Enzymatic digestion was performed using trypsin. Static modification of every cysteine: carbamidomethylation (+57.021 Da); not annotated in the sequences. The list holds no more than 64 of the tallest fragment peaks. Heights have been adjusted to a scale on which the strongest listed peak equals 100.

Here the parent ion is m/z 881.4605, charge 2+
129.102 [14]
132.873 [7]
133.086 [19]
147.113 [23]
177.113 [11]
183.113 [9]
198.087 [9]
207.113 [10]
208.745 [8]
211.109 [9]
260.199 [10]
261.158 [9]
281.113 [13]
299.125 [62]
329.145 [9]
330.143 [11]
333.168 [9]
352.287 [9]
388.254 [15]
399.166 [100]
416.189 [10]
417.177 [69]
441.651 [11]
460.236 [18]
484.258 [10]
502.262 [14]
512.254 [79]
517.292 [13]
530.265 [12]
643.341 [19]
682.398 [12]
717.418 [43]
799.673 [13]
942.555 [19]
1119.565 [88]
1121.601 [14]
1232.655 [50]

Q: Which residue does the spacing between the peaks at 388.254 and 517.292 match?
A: Gap of 129.038 observed, consistent with residue mass 129.043 for glutamate (E).

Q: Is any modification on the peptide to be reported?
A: Yes; cyclisation to pyroglutamate on the N-terminus.

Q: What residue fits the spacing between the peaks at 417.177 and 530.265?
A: Delta = 113.088; match: leucine or isoleucine (L/I) (residue mass 113.084).

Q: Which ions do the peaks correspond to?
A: b4-H2O = 399.166, y9 = 1119.565, b5-H2O = 512.254, b4 = 417.177, y10 = 1232.655, y6 = 717.418, y1 = 147.113, b6 = 643.341, y3 = 388.254, y1-H2O = 129.102, a5 = 502.262, y4 = 517.292, b5 = 530.265, b3 = 330.143, y2 = 260.199

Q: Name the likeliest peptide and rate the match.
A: (pyro)-QAFSLIECLSLEQIK
Assignment confidence: 99%
Competing matches: none in contention

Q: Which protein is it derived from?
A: Uncharacterized protein (HK440_03830, A0AAE7DUJ0, Helicobacter pylori), residues 22 to 36; number of other genes with the same peptide: 2.